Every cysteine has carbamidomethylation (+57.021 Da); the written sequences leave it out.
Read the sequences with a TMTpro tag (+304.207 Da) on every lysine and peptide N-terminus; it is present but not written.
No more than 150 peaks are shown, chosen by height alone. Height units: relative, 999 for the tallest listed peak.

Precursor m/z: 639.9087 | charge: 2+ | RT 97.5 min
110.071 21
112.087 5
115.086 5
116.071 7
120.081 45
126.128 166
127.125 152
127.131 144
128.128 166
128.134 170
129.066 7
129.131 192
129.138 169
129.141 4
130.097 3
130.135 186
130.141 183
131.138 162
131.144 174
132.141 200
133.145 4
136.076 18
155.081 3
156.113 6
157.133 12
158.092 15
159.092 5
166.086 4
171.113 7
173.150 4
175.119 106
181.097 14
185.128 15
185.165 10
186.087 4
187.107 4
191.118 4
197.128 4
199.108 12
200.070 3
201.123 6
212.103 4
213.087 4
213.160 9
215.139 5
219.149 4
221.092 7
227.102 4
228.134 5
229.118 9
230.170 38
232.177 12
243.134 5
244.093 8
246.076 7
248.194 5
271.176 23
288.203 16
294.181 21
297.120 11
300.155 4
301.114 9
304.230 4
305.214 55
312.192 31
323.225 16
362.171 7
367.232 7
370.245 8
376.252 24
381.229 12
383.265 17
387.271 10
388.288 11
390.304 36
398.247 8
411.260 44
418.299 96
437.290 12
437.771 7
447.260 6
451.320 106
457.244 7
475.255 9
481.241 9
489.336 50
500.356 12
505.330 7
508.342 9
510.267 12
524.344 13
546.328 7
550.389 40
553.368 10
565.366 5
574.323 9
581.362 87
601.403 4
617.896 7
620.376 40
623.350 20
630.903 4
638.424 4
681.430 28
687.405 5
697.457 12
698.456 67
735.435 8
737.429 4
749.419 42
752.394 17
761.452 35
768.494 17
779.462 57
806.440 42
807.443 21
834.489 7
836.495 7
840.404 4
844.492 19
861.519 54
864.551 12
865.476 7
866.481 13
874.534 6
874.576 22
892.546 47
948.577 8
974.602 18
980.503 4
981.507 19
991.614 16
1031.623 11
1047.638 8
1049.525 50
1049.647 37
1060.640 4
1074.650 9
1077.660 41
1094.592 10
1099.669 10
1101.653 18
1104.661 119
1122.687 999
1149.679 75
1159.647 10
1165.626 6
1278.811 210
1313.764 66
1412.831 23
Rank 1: LYPTLVIR - confident, 99%
Modified residues: only the fixed ones | Chemical formula: C55[13C]7H104N12[15N]2O14 | Calculated monoisotopic mass: 1277.8032 Da | Share of listed intensity explained: 56% | Backbone bonds with an ion: 7 of 7 | Protein: Elongator complex protein 3 (Elp3, Q9CZX0) | Position in protein: 317-324 | Neutral mass: 1277.803 Da
What each peak is: {"175.119": "y1 +R", "288.203": "y2 +I", "387.271": "y3 +V", "500.356": "y4 +L", "601.403": "y5 +T", "698.456": "y6 +P", "861.519": "y7 +Y", "418.299": "b1 +L", "581.362": "b2 +Y", "779.462": "b4 +PT", "892.546": "b5 +L", "991.614": "b6 +V", "158.092": "y1-NH3", "271.176": "y2-NH3", "370.245": "y3-NH3", "681.430": "y6-NH3", "844.492": "y7-NH3", "761.452": "b4-H2O", "874.534": "b5-H2O", "390.304": "a1", "553.368": "a2", "864.551": "a5", "630.903": "precursor-H2O^2", "1278.811": "precursor", "294.181": "PTL-H2O internal", "312.192": "PTL internal", "362.171": "YPT internal", "411.260": "PTLV internal", "475.255": "YPTL internal", "524.344": "PTLVI internal", "112.087": "imm(R-NH3)", "136.076": "imm(Y)", "305.214": "intact tag", "126.128": "reporter ion", "127.125": "reporter ion", "127.131": "reporter ion", "128.128": "reporter ion", "128.134": "reporter ion", "129.131": "reporter ion", "129.138": "reporter ion", "129.141": "reporter ion", "130.135": "reporter ion", "130.141": "reporter ion", "131.138": "reporter ion", "131.144": "reporter ion", "132.141": "reporter ion", "133.145": "reporter ion"}

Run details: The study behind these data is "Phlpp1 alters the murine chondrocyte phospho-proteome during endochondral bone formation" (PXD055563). In terms of species, the sample is from Mus musculus. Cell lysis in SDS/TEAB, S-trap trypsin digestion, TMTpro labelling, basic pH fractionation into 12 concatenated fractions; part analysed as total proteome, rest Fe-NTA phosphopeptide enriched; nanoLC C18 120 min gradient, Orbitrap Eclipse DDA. Sample details: material: chondrocytes; extract: total protein (unenriched); fraction: 08. Digestion protease: trypsin.